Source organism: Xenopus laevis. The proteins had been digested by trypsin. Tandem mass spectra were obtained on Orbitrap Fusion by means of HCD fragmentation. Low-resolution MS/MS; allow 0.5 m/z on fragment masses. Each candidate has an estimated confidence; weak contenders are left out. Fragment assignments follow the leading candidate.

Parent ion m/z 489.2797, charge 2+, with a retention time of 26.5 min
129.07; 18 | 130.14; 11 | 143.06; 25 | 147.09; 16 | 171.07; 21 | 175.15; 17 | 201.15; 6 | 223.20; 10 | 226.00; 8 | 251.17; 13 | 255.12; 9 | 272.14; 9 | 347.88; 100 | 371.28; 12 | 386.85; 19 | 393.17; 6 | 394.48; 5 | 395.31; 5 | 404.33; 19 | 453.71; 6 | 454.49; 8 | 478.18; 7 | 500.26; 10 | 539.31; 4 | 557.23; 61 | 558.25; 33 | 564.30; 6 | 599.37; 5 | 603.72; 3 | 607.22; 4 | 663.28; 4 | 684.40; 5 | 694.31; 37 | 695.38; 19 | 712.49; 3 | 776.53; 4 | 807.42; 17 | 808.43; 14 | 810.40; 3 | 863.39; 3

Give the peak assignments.
y1 175.15
y2 272.14
y3 371.28
y4 500.26
y5 557.23
y6 694.31
y6^2+ 347.88
y7 807.42
y7^2+ 404.33
y8^2+ 453.71
b2 171.07
b5 478.18
b6 607.22
y2-NH3 255.12
y5-H2O 539.31
y7-H2O^2+ 395.31
a2 143.06
y6 isotope 695.38

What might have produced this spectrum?
AVLHGEVPR
Est. probability: 99%
Competing matches: none close

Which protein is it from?
Eukaryotic translation initiation factor 3 subunit B (eif3b, Q569Z1), residues 454 to 462 (not unique: other genes encoding it, 1).

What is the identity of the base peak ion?
The peak at m/z 347.88 is the ion y6^2+, which here means the last 6 residues (HGEVPR), charge 2+.

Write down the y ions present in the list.
y1, y2, y3, y4, y5, y6, y7 and y8.

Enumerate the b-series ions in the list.
b2, b5 and b6.